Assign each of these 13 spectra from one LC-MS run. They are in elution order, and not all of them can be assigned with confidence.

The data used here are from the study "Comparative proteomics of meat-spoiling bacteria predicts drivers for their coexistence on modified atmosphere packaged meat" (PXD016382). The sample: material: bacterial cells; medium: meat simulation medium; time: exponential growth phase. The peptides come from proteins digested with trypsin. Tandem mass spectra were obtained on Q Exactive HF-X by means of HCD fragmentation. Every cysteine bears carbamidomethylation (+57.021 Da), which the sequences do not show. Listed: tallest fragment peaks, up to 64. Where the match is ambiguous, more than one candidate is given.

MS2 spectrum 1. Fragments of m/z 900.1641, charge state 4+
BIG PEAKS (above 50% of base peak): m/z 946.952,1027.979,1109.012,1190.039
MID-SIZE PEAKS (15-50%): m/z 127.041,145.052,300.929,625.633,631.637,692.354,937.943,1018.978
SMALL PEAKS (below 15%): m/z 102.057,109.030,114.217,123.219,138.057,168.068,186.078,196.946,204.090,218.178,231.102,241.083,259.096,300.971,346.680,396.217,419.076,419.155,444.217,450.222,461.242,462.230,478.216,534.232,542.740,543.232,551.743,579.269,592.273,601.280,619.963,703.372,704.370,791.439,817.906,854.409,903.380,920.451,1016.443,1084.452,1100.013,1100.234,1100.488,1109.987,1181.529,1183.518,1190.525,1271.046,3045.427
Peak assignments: nothing assigned
Candidates: unidentified

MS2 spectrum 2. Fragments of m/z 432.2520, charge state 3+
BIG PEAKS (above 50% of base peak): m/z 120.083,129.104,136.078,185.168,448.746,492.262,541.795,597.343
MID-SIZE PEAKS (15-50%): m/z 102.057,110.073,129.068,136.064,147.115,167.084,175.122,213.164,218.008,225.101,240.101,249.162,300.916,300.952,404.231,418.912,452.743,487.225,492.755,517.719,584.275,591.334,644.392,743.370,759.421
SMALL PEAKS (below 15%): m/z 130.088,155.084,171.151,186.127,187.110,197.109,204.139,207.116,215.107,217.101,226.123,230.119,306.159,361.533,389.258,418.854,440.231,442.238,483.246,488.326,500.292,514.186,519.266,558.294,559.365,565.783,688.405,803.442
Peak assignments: 175.122 = y1+ +R; 644.392 = y5+; 759.421 = y6+ +D; 448.746 = y7++ +H; 492.262 = y8++ +S; 541.795 = y9++ +V; 361.533 = y9+++; 591.334 = y10++ +V; 213.164 = b2+ +LV; 440.231 = y7-NH3++; 185.168 = a2+; 110.073 = immonium H
Candidates:
1) LVVSHDNNLKR (0.99)
Molecular formula: C55H95N19O17 | Protein's organism: Brochothrix thermosphacta

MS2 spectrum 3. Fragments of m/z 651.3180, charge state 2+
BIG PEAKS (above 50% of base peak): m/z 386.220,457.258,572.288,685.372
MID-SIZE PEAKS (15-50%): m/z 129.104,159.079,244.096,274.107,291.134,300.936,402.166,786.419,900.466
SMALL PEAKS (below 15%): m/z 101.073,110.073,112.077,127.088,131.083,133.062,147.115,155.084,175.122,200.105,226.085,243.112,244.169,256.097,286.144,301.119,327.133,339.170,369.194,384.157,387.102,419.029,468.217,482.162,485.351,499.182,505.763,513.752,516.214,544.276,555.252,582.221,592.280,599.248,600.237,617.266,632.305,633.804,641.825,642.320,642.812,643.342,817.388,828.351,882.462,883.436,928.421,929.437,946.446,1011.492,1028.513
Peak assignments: nothing assigned
Candidates: unknown

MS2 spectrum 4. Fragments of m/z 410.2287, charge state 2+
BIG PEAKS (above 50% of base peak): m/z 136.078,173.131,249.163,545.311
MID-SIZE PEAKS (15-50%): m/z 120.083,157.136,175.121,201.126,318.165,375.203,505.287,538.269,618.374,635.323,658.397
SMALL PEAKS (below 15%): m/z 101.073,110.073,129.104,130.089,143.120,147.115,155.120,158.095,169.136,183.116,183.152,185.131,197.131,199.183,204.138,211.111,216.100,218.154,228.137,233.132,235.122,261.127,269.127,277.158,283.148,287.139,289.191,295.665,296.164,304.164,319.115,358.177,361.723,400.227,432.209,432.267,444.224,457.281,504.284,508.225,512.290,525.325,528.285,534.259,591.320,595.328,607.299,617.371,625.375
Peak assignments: 175.121 = y1+ +R; 304.164 = y2+ +E; 375.203 = y3+ +A; 538.269 = y4+ +Y; 635.323 = y5+ +P; 318.165 = y5++; 185.131 = b2+ +AL; 158.095 = y1-NH3+; 287.139 = y2-NH3+; 358.177 = y3-NH3+; 261.127 = y4-NH3++; 157.136 = a2+; 136.078 = immonium Y
Candidates:
1) ALPYAER (0.90)
Molecular formula: C37H58N10O11 | Protein's organism: Brochothrix thermosphacta

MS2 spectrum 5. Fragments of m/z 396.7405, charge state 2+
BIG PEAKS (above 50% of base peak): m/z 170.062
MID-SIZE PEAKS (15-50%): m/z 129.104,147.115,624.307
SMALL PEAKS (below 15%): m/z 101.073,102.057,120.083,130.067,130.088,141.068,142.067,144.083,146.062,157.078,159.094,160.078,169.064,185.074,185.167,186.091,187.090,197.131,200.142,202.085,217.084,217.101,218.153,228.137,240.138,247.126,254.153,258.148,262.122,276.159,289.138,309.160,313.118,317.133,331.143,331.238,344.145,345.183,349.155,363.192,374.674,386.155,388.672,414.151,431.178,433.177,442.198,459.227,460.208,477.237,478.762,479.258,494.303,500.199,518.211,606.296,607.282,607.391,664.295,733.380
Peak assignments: 147.115 = y1+ +K; 218.153 = y2+ +A; 331.238 = y3+ +I; 494.303 = y4+ +Y; 607.391 = y5+ +I; 186.091 = b2+ +AN; 129.104 = y1-H2O+; 130.088 = y1-NH3+; 200.142 = y2-H2O+; 169.064 = b2-NH3+
Candidates:
1) ANIYIAK (0.90)
Molecular formula: C37H61N9O10 | Protein's organism: Brochothrix thermosphacta

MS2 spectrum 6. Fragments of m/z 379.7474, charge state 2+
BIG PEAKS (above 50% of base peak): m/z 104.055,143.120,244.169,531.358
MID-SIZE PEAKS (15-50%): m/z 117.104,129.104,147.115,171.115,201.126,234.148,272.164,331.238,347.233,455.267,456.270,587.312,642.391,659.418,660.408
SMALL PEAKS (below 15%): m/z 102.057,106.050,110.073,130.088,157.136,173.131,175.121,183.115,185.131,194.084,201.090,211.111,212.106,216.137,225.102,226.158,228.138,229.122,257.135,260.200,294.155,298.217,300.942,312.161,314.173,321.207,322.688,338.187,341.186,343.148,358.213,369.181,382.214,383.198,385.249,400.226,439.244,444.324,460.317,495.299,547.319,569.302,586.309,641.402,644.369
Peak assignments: 147.115 = y1+ +K; 260.200 = y2+ +L; 331.238 = y3+ +A; 444.324 = y4+ +I; 531.358 = y5+ +S; 659.418 = y6+ +Q; 228.138 = b2+ +VQ; 129.104 = y1-H2O+; 130.088 = y1-NH3+; 641.402 = y6-H2O+; 642.391 = y6-NH3+; 321.207 = y6-H2O++; 211.111 = b2-NH3+; 272.164 = internal SIA; 298.217 = internal IAL; 385.249 = internal SIAL; 400.226 = internal QSIA
Candidates:
1) VQSIALK (0.98)
Molecular formula: C34H63N9O10 | Protein's organism: Brochothrix thermosphacta

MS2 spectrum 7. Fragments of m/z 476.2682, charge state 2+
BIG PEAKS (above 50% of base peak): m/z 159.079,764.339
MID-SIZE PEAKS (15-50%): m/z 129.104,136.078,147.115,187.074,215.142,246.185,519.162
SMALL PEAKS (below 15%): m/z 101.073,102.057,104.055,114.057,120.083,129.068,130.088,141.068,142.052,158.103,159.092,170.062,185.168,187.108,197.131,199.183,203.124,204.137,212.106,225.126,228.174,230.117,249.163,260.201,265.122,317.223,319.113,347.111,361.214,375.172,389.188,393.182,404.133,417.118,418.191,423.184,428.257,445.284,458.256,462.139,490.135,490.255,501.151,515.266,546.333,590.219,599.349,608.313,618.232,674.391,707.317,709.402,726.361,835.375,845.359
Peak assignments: 147.115 = y1+ +K; 204.137 = y2+ +G; 317.223 = y3+ +I; 445.284 = y4+ +Q; 546.333 = y5+ +T; 709.402 = y6+ +Y; 129.104 = y1-H2O+; 130.088 = y1-NH3+; 187.108 = y2-NH3+; 428.257 = y4-NH3+; 225.126 = b2-H2O+; 102.057 = a1+; 215.142 = a2+; 375.172 = internal YTQ-H2O; 393.182 = internal YTQ; 101.073 = immonium Q; 136.078 = immonium Y
Candidates:
1) EIYTQIGK (0.95)
Molecular formula: C43H70N10O14 | Protein's organism: Brochothrix thermosphacta

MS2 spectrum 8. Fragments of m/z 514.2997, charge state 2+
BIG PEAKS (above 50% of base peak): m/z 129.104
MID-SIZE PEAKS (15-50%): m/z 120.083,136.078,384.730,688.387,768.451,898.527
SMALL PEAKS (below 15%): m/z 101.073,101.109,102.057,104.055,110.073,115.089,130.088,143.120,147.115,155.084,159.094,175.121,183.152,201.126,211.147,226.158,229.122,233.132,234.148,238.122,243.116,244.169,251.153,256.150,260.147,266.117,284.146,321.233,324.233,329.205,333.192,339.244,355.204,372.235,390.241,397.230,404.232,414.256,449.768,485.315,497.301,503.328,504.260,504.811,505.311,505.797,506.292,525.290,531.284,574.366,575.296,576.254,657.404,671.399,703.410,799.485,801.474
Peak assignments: 147.115 = y1+ +K; 244.169 = y2+ +P; 485.315 = y4+ +IQ; 671.399 = y5+ +W; 768.451 = y6+ +P; 384.730 = y6++; 260.147 = b2+ +MK; 129.104 = y1-H2O+; 130.088 = y1-NH3+; 226.158 = y2-H2O+; 355.204 = y3-NH3+; 329.205 = a3+; 397.230 = internal PWI; 525.290 = internal PWIQ; 101.073 = immonium Q; 101.109 = immonium K; 104.055 = immonium M; 159.094 = immonium W
Candidates:
1) MKPWIQPK (0.70)
2) MKPWLQPK (0.15)
3) none of these (0.15)
Likely also present: M(ox)ANKDPYEALGVSK (3+), giving 234.148 = y2+; 390.241 = y4+; 503.328 = y5+; 574.366 = y6+; 576.254 = b5+; 703.410 = y7+

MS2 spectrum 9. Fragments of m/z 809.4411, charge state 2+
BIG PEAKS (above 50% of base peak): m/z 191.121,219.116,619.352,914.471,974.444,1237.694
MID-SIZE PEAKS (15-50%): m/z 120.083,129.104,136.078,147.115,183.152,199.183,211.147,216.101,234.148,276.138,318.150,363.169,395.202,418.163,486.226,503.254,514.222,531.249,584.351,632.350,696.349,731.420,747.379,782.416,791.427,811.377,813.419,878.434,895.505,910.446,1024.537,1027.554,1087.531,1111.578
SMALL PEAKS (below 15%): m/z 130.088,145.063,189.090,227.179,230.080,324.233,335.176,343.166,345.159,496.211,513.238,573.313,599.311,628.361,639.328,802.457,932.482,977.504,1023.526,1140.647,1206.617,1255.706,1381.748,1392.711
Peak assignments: nothing assigned
Candidates: unknown

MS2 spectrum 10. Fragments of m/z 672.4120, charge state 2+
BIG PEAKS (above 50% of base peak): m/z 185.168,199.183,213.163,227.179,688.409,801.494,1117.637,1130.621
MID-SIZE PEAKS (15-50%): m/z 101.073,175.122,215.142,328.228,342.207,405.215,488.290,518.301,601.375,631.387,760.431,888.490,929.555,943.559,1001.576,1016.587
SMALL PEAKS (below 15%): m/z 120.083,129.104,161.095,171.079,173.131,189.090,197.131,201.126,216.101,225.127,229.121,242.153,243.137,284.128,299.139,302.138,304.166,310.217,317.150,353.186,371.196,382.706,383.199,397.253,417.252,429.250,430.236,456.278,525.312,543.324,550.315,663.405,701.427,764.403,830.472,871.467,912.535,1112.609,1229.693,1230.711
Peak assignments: 175.122 = y1+ +R; 304.166 = y2+ +E; 417.252 = y3+ +L; 488.290 = y4+ +A; 601.375 = y5+ +L; 688.409 = y6+ +S; 801.494 = y7+ +L; 929.555 = y8+ +Q; 1016.587 = y9+ +S; 1117.637 = y10+ +T; 227.179 = b2+ +LL; 328.228 = b3+ +T; 543.324 = b5+ +SQ; 912.535 = y8-NH3+; 456.278 = y8-H2O++; 550.315 = y10-H2O++; 310.217 = b3-H2O+; 397.253 = b4-H2O+; 525.312 = b5-H2O+; 199.183 = a2+; 663.405 = p-H2O++; 161.095 = internal TS-CO; 171.079 = internal TS-H2O; 173.131 = internal LS-CO; 189.090 = internal TS; 197.131 = internal LT-H2O; 201.126 = internal LS; 215.142 = internal LT; 216.101 = internal SQ; 225.127 = internal LE-H2O; 242.153 = internal QL; 243.137 = internal LE; 299.139 = internal TSQ-H2O; 317.150 = internal TSQ; 430.236 = internal LTSQ; 101.073 = immonium Q
Candidates:
1) LLTSQLSLALER (0.90)
Molecular formula: C59H106N16O19 | Protein's organism: Brochothrix thermosphacta
Likely also present: IVELQEIITER (2+), giving 213.163 = b2+; 342.207 = b3+; 405.215 = y3+; 518.301 = y4+; 631.387 = y5+; 760.431 = y6+; 888.490 = y7+; 1001.576 = y8+; 1130.621 = y9+; 1229.693 = y10+

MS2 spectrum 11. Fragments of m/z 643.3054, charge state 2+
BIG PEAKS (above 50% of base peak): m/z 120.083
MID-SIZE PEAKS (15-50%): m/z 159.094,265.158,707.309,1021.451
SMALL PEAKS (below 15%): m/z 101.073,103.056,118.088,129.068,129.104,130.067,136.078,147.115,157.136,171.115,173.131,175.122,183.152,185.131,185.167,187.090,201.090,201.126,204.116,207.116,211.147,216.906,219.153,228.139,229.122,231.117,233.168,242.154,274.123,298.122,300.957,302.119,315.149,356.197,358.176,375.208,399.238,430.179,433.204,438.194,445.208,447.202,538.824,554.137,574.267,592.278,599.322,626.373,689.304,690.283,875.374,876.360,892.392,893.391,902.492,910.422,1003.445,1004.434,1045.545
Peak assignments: nothing assigned
Candidates: not identified

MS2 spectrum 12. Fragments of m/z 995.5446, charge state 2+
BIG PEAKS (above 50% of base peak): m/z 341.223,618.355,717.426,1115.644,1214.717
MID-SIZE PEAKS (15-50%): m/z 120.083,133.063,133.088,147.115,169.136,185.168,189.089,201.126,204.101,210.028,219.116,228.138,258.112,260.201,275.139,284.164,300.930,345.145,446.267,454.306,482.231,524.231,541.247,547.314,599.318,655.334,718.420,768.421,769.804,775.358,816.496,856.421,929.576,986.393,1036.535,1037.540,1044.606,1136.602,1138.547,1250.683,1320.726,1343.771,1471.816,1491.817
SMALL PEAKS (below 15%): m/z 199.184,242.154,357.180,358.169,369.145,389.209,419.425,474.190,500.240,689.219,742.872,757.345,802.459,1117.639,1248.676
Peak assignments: nothing assigned
Candidates: none found

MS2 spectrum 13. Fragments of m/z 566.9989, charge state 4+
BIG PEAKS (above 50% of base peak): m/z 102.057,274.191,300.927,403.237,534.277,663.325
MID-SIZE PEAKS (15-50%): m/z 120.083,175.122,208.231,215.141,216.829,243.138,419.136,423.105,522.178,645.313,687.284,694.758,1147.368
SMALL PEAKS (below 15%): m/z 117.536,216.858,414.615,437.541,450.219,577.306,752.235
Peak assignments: nothing assigned
Candidates: unknown